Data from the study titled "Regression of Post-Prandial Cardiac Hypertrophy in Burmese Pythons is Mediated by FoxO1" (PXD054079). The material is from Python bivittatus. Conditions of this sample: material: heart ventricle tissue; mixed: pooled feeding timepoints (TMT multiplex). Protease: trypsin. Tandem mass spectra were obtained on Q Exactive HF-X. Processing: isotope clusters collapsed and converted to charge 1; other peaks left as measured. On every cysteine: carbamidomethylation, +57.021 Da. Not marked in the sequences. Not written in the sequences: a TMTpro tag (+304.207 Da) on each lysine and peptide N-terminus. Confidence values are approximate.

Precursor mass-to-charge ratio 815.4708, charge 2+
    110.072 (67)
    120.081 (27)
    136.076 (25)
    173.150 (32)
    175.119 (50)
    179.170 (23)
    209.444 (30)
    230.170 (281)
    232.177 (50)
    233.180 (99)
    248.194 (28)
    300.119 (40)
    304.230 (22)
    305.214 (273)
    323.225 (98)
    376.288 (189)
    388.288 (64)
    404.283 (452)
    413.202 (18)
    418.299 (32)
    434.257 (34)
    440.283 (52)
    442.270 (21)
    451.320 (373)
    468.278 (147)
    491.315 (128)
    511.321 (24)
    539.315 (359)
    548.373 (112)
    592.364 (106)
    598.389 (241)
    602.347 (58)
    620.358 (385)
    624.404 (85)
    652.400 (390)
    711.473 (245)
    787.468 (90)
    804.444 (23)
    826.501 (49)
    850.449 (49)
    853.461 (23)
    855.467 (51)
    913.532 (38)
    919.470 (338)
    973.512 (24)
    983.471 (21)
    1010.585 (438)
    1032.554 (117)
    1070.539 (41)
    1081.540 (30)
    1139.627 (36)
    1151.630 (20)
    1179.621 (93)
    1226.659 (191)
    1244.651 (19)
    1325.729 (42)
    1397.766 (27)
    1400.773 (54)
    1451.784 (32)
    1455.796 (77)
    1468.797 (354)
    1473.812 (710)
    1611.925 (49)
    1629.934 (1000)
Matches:
1. VSEPSDIFK	secure, 99%
Modified residues: only the fixed ones
Calculated monoisotopic mass: 1628.9271 Da
Bond coverage: 8 of 8
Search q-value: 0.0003
Precursor neutral mass: 1628.927 Da
Order not shown by the fragments: none
Matched peaks:
120.081: imm(F)
300.119: int(PSD)
305.214: cleaved tag
376.288: a1
404.283: b1
413.202: int(PSDI)
451.320: y1
491.315: b2
592.364: a3
598.389: y2
602.347: b3-H2O
620.358: b3
711.473: y3
804.444: b5
826.501: y4
913.532: y5
919.470: b6
1010.585: y6
1032.554: b7
1139.627: y7
1151.630: a8
1179.621: b8
1226.659: y8
1629.934: precursor